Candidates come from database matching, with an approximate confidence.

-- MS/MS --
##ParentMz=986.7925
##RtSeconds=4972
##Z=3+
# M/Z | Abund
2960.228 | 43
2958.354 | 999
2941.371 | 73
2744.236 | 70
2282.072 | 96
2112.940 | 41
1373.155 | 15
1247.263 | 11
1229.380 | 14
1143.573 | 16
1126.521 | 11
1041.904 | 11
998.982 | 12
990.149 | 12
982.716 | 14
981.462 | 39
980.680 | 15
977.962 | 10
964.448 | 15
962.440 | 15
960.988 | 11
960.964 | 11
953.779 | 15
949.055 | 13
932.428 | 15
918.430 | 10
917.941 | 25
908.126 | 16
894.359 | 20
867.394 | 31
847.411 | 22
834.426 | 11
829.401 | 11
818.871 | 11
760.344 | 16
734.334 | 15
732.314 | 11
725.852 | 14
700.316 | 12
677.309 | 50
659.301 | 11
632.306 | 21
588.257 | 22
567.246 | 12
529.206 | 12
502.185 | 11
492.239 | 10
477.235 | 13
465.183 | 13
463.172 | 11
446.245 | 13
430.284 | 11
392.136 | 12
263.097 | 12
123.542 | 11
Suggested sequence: TLFDEAGLDYPTADWTWDDVTEAAKK
Match confidence: 0.90
Mods: none
Precursor error: -1.7 ppm
Intensity explained: 66%
Neutral mass: 2957.356 Da
Ion assignments:
y11 2+	632.31
y17 2+	998.98
y20	2282.07
y24	2744.24
b4	477.24
b6	677.31
b7	734.33
b8	847.41
b9	962.44
b5-H2O	588.26
b6-H2O	659.30
b8-H2O	829.40
prec	2958.35

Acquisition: Proteins were proteolysed with trypsin.